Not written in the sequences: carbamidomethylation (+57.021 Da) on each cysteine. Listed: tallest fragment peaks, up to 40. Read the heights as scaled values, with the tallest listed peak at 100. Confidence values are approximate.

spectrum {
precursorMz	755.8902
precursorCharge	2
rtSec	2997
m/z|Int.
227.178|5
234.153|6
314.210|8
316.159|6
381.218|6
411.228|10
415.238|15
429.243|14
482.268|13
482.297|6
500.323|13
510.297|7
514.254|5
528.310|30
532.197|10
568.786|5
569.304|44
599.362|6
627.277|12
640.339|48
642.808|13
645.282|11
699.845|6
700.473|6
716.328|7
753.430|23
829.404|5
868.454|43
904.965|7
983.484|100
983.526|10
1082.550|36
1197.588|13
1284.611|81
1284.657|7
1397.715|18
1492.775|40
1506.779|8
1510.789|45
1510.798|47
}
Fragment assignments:
m/z 983.48: y9
m/z 1284.61: y12
m/z 640.34: y6
m/z 1510.79: precursor
m/z 569.30: y5
m/z 868.45: y8
m/z 1082.55: y10
m/z 528.31: b5
m/z 753.43: y7
m/z 1397.72: y13
m/z 429.24: b4
m/z 642.81: y12++
m/z 1197.59: y11
m/z 482.27: y4
m/z 411.23: b4-H2O
m/z 314.21: b3
m/z 510.30: b5-H2O
m/z 381.22: y3
m/z 227.18: b2
Best candidate: LLSDVDDLASTFSK
Posterior probability: 99%
Alternative assignments: none
Mods: none; Chemical formula: C66H107N15O25; Explained intensity: 70%; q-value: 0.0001

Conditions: Sample from Arabidopsis thaliana. Conditions of this sample: material: seedlings; time: 10 days; extract: anti-GFP immunoprecipitation. The digestion used trypsin. Which instrument and fragmentation? timsTOF Pro and CID.